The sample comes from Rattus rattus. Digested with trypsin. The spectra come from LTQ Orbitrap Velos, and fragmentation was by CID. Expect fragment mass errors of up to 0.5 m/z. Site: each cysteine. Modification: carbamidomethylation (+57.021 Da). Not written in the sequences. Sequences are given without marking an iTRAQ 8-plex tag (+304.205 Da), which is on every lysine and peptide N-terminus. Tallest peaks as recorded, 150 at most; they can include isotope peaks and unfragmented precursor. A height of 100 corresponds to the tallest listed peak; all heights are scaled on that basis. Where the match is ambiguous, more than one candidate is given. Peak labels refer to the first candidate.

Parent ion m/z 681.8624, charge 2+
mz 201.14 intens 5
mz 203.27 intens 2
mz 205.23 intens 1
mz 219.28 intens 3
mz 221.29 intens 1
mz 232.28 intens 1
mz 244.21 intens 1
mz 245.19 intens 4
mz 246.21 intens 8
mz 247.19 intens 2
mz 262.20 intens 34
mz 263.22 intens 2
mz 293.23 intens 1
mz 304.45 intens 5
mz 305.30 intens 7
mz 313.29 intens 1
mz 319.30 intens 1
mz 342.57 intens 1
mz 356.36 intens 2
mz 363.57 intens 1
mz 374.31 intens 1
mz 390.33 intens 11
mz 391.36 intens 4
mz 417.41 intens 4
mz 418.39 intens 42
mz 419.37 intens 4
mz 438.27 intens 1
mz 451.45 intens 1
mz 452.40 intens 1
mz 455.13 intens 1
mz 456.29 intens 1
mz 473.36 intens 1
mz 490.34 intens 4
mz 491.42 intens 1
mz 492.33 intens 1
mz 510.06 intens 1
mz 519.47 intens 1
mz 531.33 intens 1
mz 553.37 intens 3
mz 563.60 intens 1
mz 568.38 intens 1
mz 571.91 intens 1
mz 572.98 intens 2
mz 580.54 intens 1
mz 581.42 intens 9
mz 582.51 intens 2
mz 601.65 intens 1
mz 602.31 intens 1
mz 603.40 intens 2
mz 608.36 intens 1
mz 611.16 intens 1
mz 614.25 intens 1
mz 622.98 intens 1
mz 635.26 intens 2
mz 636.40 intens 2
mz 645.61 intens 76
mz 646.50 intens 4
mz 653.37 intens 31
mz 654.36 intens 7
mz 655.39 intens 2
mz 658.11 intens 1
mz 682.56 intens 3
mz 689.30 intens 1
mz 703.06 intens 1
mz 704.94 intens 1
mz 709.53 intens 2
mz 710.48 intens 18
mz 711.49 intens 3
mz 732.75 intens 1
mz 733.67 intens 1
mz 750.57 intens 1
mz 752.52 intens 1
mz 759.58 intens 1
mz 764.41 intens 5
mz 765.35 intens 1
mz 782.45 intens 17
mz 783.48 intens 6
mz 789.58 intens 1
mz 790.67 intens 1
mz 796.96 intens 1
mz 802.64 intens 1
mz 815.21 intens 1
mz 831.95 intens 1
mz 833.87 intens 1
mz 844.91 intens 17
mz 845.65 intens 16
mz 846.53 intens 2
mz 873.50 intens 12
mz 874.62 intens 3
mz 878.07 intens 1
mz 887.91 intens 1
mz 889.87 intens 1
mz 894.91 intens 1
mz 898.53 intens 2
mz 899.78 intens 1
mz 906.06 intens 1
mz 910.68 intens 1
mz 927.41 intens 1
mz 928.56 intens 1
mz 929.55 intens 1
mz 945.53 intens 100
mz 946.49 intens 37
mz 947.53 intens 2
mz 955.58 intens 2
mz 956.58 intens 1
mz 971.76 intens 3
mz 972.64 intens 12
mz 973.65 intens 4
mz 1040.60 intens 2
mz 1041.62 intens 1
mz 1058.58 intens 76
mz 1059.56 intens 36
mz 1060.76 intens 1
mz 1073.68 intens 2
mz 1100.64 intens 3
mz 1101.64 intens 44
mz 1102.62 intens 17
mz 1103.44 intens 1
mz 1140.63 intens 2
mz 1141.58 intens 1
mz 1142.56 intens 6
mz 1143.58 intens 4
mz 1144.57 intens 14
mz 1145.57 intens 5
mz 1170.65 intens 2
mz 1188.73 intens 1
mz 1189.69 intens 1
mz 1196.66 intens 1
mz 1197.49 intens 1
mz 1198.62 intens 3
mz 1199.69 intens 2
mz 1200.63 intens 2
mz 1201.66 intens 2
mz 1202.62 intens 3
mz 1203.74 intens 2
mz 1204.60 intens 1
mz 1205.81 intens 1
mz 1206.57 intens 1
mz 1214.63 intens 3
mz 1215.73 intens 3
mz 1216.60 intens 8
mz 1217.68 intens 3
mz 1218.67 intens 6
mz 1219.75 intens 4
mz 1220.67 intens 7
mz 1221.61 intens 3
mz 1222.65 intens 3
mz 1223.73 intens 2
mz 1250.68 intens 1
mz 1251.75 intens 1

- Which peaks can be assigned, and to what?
  262.20: y2 +SR; 490.34: y4 +VE; 653.37: y5 +Y; 782.45: y6 +E; 945.53: y7 +Y; 418.39: b1 +I; 581.42: b2 +Y; 710.48: b3 +E; 873.50: b4 +Y; 972.64: b5 +V; 1101.64: b6 +E; 245.19: y2-NH3; 764.41: y6-H2O; 390.33: a1; 553.37: a2; 1073.68: a6; 419.37: b1 isotope; 491.42: y4 isotope; 582.51: b2 isotope; 654.36: y5 isotope; 711.49: b3 isotope; 765.35: y6-H2O isotope; 783.48: y6 isotope; 874.62: b4 isotope; 946.49: y7 isotope; 973.65: b5 isotope; 1102.62: b6 isotope

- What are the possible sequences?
  IYEYVESR
Probability correct: 99%